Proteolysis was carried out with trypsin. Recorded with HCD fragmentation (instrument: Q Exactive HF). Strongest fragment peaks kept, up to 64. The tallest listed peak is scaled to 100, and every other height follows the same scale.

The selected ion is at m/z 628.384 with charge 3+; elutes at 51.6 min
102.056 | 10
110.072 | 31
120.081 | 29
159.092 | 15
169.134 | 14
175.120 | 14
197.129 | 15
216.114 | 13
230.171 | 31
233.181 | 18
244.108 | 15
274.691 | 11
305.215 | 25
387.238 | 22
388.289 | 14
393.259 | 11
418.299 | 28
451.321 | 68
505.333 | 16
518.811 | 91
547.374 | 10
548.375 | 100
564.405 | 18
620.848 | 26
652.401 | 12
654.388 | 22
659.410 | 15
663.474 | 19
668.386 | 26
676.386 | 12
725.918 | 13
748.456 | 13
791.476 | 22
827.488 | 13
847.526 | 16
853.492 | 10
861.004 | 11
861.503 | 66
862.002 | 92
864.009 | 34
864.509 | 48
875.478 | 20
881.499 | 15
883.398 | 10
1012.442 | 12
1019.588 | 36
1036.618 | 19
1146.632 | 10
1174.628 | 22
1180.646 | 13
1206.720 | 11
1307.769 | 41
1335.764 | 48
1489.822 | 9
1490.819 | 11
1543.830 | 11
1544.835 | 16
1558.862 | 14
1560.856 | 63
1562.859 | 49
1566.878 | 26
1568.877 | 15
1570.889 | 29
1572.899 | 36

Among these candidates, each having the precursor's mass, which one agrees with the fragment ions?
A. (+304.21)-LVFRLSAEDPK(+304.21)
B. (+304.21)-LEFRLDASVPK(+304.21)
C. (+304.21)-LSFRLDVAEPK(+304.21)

C, which is (+304.21)-LSFRLDVAEPK(+304.21). Number of matched b and y ions: 6 for A, 6 for B and 13 for C.

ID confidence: very high
Identified fragments: 102.056 (imm. E), 120.081 (imm. F), 274.691 (y2++), 305.215 (cleaved tag), 418.299 (b1), 451.321 (y1), 505.333 (b2), 518.811 (b6++), 548.375 (y2), 652.401 (b3), 659.410 (y3-H2O), 668.386 (b9++), 748.456 (y4), 791.476 (b4-NH3), 847.526 (y5), 1019.588 (b6-NH3), 1036.618 (b6), 1206.720 (b8), 1307.769 (a9), 1335.764 (b9)